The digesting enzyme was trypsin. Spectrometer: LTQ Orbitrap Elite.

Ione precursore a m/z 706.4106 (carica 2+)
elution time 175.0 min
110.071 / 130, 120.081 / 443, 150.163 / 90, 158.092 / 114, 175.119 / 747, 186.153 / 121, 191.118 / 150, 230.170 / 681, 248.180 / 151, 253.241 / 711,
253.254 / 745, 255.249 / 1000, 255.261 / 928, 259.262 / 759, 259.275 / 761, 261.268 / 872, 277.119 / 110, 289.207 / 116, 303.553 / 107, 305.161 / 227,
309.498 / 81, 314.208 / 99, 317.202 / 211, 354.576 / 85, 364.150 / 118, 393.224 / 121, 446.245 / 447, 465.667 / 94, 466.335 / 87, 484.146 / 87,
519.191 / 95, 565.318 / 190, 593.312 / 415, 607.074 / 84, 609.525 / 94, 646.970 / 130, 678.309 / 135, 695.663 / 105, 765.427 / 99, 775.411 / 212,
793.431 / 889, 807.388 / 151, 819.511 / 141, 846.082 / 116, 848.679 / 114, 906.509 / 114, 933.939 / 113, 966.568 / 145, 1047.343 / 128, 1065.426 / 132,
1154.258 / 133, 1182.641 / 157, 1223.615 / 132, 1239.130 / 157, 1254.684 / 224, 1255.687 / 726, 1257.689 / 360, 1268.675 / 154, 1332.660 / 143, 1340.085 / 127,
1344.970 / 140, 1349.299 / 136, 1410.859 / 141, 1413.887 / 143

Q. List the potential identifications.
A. (tmt)-SEFLSILAFR
Estimated confidence: 0.99

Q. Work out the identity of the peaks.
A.
120.081	imm F
158.092	y1-NH3
175.119	y1
230.170	intact tag
289.207	a1
305.161	y2-NH3
314.208	internal-LSI
317.202	b1
393.224	y3
446.245	b2
565.318	a3
593.312	b3
775.411	b5-H2O
793.431	b5
819.511	y7
906.509	b6
966.568	y8